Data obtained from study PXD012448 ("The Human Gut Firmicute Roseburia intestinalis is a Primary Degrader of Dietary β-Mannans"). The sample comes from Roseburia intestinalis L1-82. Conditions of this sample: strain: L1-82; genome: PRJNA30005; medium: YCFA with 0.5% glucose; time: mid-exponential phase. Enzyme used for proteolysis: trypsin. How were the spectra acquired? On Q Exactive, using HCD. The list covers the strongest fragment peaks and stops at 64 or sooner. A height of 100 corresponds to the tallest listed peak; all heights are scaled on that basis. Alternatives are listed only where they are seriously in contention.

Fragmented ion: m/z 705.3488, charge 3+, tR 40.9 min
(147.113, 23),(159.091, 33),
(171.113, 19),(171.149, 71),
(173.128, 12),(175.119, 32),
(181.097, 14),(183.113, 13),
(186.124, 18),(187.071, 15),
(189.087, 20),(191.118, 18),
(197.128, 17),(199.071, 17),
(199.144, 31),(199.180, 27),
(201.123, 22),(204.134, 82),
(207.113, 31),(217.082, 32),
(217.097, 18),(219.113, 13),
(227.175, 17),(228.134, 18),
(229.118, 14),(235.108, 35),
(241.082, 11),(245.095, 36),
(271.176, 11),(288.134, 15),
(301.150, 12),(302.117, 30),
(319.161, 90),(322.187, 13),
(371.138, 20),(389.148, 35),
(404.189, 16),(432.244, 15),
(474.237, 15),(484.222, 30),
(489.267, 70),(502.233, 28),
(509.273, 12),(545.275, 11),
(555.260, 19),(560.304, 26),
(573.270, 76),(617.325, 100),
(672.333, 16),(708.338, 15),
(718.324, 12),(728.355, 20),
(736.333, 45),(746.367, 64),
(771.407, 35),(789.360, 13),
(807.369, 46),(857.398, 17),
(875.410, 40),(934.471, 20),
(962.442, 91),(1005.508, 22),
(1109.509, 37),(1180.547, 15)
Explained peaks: 147.113 y1+, 204.134 y2+, 319.161 y3+, 432.244 y4+, 489.267 y5+, 560.304 y6+, 617.325 y7+, 746.367 y8+, 875.410 y9+, 962.442 y10+, 1109.509 y11+, 555.260 y11++, 1180.547 y12+, 199.144 b2+, 771.407 b8+, 934.471 b9+, 1005.508 b10+, 186.124 y2-H2O+, 301.150 y3-H2O+, 728.355 y8-H2O+, 857.398 y9-H2O+, 171.149 a2+, 171.113 internal GI, 173.128 internal SI-CO, 183.113 internal SI-H2O, 187.071 internal EG, 189.087 internal SE-CO, 191.118 internal AF-CO, 197.128 internal VP, 199.071 internal SE-H2O, 201.123 internal SI, 207.113 internal AY-CO, 217.082 internal SE, 219.113 internal AF, 229.118 internal ID, 235.108 internal AY, 245.095 internal PM(+15.99), 302.117 internal PM(+15.99)G, 389.148 internal PM(+15.99)GS, 502.233 internal PM(+15.99)GSI, 573.270 internal PM(+15.99)GSIA
Best hit: VVPM(+15.99)GSIAYAFSEEGAGIDGK (fairly confident)
PTMs: oxidation on M4; Chemical formula: C93H144N22O32S; Calculated mass: 2113.0038 Da; Mass error: +9.8 ppm; Explained intensity: 75%; Bond coverage: 14 of 20; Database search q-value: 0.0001; Source protein: 5'-methylthioadenosine/S-adenosylhomocysteine nucleosidase (mtnN, C7GD56); Position in protein: 106-126; Measured neutral mass: 2113.025 Da; Residues the ladder does not order: P3-A8